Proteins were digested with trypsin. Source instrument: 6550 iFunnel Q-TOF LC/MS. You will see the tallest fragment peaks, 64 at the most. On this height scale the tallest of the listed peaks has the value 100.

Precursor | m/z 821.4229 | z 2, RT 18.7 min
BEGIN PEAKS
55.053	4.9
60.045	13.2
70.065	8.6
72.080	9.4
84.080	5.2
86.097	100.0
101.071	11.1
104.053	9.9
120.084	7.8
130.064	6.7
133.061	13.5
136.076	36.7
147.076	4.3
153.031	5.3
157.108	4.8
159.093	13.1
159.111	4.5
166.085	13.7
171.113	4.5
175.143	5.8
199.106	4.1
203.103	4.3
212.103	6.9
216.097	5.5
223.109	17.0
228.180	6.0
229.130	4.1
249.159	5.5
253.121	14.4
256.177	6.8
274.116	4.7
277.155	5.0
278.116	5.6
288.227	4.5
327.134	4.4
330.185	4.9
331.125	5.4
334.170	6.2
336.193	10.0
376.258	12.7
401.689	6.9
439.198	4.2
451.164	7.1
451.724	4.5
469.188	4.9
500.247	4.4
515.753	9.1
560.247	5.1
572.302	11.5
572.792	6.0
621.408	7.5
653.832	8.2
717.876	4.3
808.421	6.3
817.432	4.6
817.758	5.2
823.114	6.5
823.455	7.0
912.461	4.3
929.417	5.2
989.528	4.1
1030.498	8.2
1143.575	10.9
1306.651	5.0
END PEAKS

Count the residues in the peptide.
The peptide has 14 residues.

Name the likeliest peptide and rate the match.
RVPSLM(ox)DSQLYLGF - 98%

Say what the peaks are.
imm. L/I 86.097
imm. Y 136.076
y2 223.109
y1 166.085
imm. S 60.045
b10++ 572.302
imm. Q 101.071
b10 1143.575
y3 336.193
imm. M 104.053
imm. V 72.080
b9++ 515.753
imm. P 70.065
b11++ 653.832
b9 1030.498
b2 256.177
a2 228.180
int(LY-CO) 249.159
int(SQ) 216.097
int(DSQ) 331.125
b11 1306.651
int(LY) 277.155
int(LG) 171.113
b8++ 451.724

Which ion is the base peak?
You are looking at imm. L/I at m/z 86.097, which corresponds to the immonium ion of leucine or isoleucine.

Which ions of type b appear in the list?
b2, b8, b9, b10 and b11.